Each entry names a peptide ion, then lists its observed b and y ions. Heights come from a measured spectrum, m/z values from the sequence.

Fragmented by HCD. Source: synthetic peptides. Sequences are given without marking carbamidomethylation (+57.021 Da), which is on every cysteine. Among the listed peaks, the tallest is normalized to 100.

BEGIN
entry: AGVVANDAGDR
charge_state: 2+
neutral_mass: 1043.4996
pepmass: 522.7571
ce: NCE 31
973.47/2 = y10+
916.45/2 = y9+
817.38/58 = y8+
718.31/100 = y7+
647.27/44 = y6+
533.23/13 = y5+
418.20/26 = y4+
409.19/4 = y8++
398.24/3 = b5+
359.66/1 = y7++
347.17/6 = y3+
327.20/8 = b4+
324.14/1 = y6++
290.15/1 = y2+
228.13/49 = b3+
175.12/11 = y1+
129.07/2 = b2+
END

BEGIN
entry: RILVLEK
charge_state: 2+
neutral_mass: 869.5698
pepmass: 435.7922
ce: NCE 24
724.47/100 = b6+
714.48/3 = y6+
601.39/2 = y5+
595.43/70 = b5+
488.31/3 = y4+
482.34/39 = b4+
389.24/10 = y3+
383.28/6 = b3+
362.74/1 = b6++
298.22/2 = b5++
276.16/21 = y2+
270.19/1 = b2+
241.68/1 = b4++
147.11/60 = y1+
END

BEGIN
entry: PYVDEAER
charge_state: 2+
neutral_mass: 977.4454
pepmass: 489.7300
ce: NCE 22
881.40/43 = y7+
804.34/2 = b7+
718.34/100 = y6+
675.30/1 = b6+
619.27/40 = y5+
604.26/2 = b5+
504.24/13 = y4+
475.22/9 = b4+
441.20/3 = y7++
375.20/5 = y3+
360.19/15 = b3+
304.16/1 = y2+
261.12/54 = b2+
175.12/4 = y1+
END

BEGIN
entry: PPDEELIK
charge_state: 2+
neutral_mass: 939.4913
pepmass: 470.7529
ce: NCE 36
843.45/69 = y7+
794.39/5 = b7+
746.39/32 = y6+
681.31/65 = b6+
631.37/21 = y5+
568.22/100 = b5+
502.32/10 = y4+
439.18/36 = b4+
422.23/29 = y7++
373.28/15 = y3+
310.14/15 = b3+
260.20/24 = y2+
195.11/3 = b2+
147.11/68 = y1+
END

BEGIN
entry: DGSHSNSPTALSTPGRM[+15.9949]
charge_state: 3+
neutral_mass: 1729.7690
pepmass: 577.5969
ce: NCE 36
1067.48/2 = b11+
954.39/21 = b10+
949.48/1 = y9+
883.35/10 = b9+
848.43/3 = y8+
777.39/12 = y7+
685.25/41 = b7+
664.31/51 = y6+
628.28/26 = b13++
624.31/1 = y12++
598.22/8 = b6+
577.28/100 = y5+
567.28/1 = y11++
484.18/8 = b5+
477.70/11 = b10++
476.23/75 = y4+
442.18/12 = b9++
424.72/1 = y8++
397.15/8 = b4+
391.66/6 = b8++
379.18/6 = y3+
343.13/4 = b7++
289.14/4 = y5++
238.62/29 = y4++
190.09/3 = y3++
173.06/2 = b2+
166.05/27 = y1+
END

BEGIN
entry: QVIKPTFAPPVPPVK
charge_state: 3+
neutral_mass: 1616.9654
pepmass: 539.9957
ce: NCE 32
1149.67/4 = y11+
951.57/3 = y9+
885.52/9 = b8+
814.48/3 = b7+
804.50/7 = y8+
733.46/84 = y7+
639.38/2 = y12++
636.41/56 = y6+
575.34/4 = y11++
539.36/5 = y5+
440.29/100 = y4+
367.23/81 = y7++
343.23/6 = y3+
341.22/3 = b3+
318.71/9 = y6++
246.18/1 = y2+
228.13/7 = b2+
147.11/13 = y1+
END